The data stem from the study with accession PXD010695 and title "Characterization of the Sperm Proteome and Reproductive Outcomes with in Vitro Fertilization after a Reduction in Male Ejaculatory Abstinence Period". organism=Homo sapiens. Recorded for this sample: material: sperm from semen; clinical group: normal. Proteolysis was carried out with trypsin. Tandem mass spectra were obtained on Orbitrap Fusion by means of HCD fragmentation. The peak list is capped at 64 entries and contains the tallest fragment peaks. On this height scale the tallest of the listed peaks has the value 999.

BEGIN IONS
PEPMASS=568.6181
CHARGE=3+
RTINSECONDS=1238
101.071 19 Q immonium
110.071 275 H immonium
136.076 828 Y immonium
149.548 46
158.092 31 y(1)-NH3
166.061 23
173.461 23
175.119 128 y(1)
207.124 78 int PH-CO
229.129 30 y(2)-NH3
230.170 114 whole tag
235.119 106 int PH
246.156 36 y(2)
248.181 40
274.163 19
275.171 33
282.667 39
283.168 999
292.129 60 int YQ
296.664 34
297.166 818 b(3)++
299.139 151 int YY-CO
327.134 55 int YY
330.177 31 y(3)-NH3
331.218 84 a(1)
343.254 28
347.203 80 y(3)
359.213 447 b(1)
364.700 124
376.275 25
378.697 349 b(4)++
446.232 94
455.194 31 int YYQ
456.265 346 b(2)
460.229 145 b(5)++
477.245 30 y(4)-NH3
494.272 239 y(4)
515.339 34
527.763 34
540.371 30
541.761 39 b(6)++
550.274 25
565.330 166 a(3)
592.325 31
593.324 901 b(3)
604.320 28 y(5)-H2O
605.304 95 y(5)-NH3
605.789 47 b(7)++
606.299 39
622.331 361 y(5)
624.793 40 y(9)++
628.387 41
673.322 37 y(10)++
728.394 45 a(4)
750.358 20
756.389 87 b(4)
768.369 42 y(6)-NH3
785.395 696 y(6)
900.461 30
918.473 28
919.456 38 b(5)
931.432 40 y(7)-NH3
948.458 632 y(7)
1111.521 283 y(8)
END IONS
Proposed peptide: (+229.16)-EPHYYYQFTAR
Estimated confidence: 99%
Error: +1.1 ppm
Matched intensity: 81%
Bonds covered: 10 of 10
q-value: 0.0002
Protein: Zona pellucida-binding protein 1 (ZPBP, Q9BS86)
Location: 166-176
Taxon: Homo sapiens
Order not shown by the fragments: none